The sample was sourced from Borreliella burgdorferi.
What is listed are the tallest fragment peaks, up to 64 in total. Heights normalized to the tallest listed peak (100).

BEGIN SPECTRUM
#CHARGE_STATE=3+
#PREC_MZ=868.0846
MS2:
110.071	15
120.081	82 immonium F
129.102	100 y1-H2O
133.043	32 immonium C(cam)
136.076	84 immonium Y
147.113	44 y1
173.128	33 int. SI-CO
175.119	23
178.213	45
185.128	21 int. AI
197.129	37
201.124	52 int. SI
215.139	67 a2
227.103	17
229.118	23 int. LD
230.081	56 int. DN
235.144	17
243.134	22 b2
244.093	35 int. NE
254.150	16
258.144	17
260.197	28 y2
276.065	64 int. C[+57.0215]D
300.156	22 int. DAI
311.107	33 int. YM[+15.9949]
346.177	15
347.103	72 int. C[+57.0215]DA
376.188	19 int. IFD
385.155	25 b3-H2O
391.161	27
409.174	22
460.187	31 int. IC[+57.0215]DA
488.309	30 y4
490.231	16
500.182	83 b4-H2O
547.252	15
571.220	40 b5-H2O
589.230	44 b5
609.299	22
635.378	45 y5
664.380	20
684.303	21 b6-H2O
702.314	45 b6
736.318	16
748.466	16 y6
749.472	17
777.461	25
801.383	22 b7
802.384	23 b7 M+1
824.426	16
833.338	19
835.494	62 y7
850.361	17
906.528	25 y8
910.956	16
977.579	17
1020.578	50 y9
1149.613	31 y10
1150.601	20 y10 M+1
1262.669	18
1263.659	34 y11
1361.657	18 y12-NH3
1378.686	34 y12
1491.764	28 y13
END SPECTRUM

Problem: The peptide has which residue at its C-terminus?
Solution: That is lysine (K).

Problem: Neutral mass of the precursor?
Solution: From (m/z − 1.00728) × 3 we get 2601.232 Da.

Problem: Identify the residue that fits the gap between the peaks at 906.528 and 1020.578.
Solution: Here the gap is 114.050, a match for asparagine (N) with its residue mass of 114.043.

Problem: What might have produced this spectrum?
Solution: EIC[+57.0215]DAIVYM[+15.9949]LDNENASIFDLLK, high, 99%